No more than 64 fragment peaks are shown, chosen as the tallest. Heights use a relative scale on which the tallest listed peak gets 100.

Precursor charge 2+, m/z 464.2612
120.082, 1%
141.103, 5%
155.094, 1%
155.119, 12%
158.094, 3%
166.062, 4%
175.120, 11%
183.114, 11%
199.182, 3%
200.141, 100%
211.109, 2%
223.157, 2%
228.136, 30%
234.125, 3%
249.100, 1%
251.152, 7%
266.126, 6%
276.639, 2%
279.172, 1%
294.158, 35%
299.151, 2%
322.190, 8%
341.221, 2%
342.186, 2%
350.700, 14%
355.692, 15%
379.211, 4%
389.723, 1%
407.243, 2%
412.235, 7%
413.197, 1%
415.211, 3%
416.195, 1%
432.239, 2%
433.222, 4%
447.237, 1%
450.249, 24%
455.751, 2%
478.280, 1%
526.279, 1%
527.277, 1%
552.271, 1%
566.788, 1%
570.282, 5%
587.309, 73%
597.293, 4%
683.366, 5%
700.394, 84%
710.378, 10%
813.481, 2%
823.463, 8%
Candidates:
1. NIIHQFR (almost certain, 99%)
Formula: C42H66N14O10; Matched intensity: 81%; Bonds covered: 6 of 6; Order not fixed by the main ion series: none
Explained peaks: y1 = 175.120, y2 = 322.190, y3 = 450.249, y4 = 587.309, y4++ = 294.158, y5 = 700.394, y5++ = 350.700, y6 = 813.481, y6++ = 407.243, b2 = 228.136, b3 = 341.221, b4 = 478.280, y1-NH3 = 158.094, y3-H2O = 432.239, y3-NH3 = 433.222, y4-NH3 = 570.282, y5-NH3 = 683.366, y5-NH3++ = 342.186, b2-NH3 = 211.109, a2 = 200.141, p-NH3++ = 455.751, internal IH-CO = 223.157, internal IH = 251.152, internal HQ = 266.126, internal IHQ = 379.211, internal HQF = 413.197, internal IHQF = 526.279, imm(F) = 120.082

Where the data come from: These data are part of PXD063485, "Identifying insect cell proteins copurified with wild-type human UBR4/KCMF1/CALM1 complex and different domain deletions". The sample material stems from Trichoplusia ni. The sample: strain: High Five cells; material: purified recombinant human UBR4/KCMF1/CALM1 complex with copurified insect proteins; extract: HisTrap affinity and size-exclusion purification. The protease here was trypsin. The mass spectrometer used was Orbitrap Exploris 480, with HCD as the fragmentation method.